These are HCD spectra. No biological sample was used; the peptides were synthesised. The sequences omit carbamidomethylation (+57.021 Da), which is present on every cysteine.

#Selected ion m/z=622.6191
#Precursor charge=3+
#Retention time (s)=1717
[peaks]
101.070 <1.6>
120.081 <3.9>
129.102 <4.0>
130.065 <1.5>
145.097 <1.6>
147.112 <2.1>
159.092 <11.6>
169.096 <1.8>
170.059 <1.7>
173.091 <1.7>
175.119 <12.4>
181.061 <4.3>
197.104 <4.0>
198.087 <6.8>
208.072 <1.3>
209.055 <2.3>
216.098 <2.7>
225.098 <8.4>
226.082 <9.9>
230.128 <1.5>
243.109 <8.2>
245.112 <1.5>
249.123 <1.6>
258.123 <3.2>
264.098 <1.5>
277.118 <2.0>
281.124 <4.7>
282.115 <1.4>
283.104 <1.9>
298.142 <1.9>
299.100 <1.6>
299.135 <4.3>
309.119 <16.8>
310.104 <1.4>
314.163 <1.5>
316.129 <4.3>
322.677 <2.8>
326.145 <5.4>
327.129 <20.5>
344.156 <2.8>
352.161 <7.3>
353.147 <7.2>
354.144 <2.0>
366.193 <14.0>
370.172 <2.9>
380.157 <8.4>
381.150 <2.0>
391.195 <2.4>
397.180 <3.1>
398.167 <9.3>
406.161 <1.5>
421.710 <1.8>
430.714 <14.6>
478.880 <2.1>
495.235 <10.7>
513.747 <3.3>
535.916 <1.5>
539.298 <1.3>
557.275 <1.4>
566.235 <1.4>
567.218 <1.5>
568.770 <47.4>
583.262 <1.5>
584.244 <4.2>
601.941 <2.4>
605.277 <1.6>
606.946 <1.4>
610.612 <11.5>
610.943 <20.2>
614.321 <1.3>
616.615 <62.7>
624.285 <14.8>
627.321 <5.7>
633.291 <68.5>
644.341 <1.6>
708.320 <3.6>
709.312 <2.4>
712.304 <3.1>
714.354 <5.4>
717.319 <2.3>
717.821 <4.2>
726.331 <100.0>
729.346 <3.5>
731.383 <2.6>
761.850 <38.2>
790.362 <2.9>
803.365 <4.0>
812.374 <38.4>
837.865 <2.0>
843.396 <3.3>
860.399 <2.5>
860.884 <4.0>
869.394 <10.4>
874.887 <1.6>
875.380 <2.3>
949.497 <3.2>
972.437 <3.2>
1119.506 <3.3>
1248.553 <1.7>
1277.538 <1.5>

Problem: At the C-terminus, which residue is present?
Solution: Arginine (R).

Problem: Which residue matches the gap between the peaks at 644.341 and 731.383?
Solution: The interval measures 87.042 and matches serine (S), residue mass 87.032.

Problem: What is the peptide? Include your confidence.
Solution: QNTAWEFEESPRSER
Confidence: 0.99

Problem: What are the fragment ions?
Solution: y_11++ (726.331), y_10++ (633.291), precursor-H2O+++ (616.615), y_9++ (568.770), y_13++ (812.374), y_12++ (761.850), b_3-NH3+ (327.129), y_10-H2O++ (624.285), y_7++ (430.714), y_6++ (366.193), y_1+ (175.119), imm. W (159.092), y_8++ (495.235), y_14++ (869.394), b_2-NH3+ (226.082), b_4-NH3+ (398.167), b_2-H2O+ (225.098), b_2+ (243.109), internal-NT-H2O (198.087), y_5-NH3+ (627.321), b_3-H2O+ (326.145), y_6-NH3+ (714.354), internal-WE (316.129), y_11-NH3++ (717.821), b_5-NH3+ (584.244), y_14-NH3++ (860.884), y_13-H2O++ (803.365), imm. F (120.081), y_7-NH3+ (843.396), y_9-NH3+ (1119.506), y_8-NH3+ (972.437), internal-AW (258.123), b_4-H2O+ (397.180), b_6-H2O+ (712.304), b_3+ (344.156), y_5++ (322.677), internal-NT (216.098), y_6+ (731.383), y_3+ (391.195), y_11-H2O++ (717.319), internal-EF (277.118), y_7-H2O++ (421.710), y_10-NH3+ (1248.553), internal-TA (173.091), y_5+ (644.341), a_1+ (101.070), internal-TA-CO (145.097), internal-EF-CO (249.123), internal-EFE (406.161), b_5-H2O+ (583.262), y_5-NH3++ (314.163), internal-AW-CO (230.128)

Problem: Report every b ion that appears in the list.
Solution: b2 and b3.

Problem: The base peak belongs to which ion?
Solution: m/z 726.331 corresponds to y_11++, i.e. the last 11 residues (WEFEESPRSER), charge 2+.

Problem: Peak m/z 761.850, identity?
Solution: You are looking at y_12++ at m/z 761.850, which corresponds to the last 12 residues (AWEFEESPRSER), charge 2+.